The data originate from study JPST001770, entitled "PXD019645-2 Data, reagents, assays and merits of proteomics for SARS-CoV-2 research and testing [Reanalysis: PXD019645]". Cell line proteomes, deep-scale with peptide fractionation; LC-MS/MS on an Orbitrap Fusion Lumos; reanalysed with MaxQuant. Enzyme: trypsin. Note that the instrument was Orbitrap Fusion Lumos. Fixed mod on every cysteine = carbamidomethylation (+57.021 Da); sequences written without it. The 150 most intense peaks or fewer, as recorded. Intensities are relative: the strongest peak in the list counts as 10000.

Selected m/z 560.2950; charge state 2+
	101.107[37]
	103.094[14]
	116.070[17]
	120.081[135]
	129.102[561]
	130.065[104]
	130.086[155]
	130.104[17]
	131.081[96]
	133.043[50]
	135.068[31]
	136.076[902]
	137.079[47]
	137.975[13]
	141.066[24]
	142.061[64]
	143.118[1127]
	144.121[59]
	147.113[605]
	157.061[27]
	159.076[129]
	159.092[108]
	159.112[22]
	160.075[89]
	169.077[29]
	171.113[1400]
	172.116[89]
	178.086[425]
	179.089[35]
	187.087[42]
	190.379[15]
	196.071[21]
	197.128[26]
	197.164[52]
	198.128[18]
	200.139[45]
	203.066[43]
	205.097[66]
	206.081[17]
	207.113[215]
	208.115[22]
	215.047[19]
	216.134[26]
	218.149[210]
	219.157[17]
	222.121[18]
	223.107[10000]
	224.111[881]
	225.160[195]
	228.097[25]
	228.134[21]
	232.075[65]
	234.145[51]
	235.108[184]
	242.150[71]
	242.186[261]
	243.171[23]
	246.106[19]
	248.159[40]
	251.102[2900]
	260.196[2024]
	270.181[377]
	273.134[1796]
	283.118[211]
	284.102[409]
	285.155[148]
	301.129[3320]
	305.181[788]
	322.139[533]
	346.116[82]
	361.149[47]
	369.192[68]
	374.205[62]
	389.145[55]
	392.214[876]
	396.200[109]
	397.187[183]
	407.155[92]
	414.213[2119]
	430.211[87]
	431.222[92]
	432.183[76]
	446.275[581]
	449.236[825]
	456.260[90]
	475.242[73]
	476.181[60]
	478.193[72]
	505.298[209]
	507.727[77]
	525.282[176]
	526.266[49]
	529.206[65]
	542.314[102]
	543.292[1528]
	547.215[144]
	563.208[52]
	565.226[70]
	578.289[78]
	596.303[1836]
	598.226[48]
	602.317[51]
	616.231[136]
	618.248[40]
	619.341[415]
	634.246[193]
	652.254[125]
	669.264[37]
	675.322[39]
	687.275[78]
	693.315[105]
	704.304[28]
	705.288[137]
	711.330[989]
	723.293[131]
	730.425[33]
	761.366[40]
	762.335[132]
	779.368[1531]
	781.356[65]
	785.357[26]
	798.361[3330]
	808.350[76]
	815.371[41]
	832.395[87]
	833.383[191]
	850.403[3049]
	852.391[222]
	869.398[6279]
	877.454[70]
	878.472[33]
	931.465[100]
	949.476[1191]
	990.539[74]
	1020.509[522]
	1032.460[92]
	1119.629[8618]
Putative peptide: VAVACNLSGTK (99%)
Modifications: only the fixed ones; Calculated monoisotopic mass: 1118.5754 Da; Precursor error: +0.0 ppm; Matched intensity: 20%; Neutral mass: 1118.575 Da; Residues the ladder does not order: none
Fragment matches: imm K (101.107) | y1-H2O (129.102) | y1-NH3 (130.086) | y1-H2O iso1 (130.104) | imm C(cam) (133.043) | a2 (143.118) | a2 iso1 (144.121) | y1 (147.113) | b2 (171.113) | b2 iso1 (172.116) | a3 (242.186) | y2 (248.159) | b3 (270.181) | y3 (305.181) | y4-H2O (374.205) | y4 (392.214) | y9^2 (475.242) | y5 (505.298) | y6-NH3 (602.317) | y6 (619.341) | y7-H2O (761.366) | y7 (779.368) | y8-H2O (832.395) | y8-NH3 (833.383) | y8 (850.403) | y9-H2O (931.465) | y9 (949.476) | y10 (1020.509)